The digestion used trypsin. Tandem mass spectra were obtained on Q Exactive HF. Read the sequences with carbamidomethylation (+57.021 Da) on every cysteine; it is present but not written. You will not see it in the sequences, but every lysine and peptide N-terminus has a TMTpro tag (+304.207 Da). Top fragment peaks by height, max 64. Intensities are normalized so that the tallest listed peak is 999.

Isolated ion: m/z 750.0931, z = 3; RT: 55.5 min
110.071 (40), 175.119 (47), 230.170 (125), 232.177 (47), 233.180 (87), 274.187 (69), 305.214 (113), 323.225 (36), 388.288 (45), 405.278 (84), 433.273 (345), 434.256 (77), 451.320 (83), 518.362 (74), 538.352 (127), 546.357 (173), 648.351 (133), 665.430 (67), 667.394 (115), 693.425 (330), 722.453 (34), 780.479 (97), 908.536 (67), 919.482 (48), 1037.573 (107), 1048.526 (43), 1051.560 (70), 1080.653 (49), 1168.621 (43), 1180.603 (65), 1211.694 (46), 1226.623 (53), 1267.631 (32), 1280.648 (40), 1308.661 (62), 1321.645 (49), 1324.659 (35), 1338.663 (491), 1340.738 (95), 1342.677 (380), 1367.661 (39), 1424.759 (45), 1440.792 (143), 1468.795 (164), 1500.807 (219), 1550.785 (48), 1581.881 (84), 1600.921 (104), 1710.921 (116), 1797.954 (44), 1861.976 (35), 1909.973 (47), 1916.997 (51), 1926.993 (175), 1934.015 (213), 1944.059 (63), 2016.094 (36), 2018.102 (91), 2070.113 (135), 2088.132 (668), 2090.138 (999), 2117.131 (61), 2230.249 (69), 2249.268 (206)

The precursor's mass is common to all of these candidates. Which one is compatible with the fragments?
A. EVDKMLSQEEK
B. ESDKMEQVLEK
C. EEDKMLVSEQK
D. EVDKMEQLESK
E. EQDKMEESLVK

D

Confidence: 99%
Interpreted peaks: 305.214 is intact tag, 434.256 is b1, 451.320 is y1, 538.352 is y2, 648.351 is b3, 667.394 is y3, 780.479 is y4, 908.536 is y5, 1037.573 is y6, 1080.653 is b4, 1168.621 is y7, 1211.694 is b5, 1340.738 is b6, 1440.792 is a7, 1468.795 is b7, 1581.881 is b8, 1600.921 is y8, 1710.921 is b9, 1797.954 is b10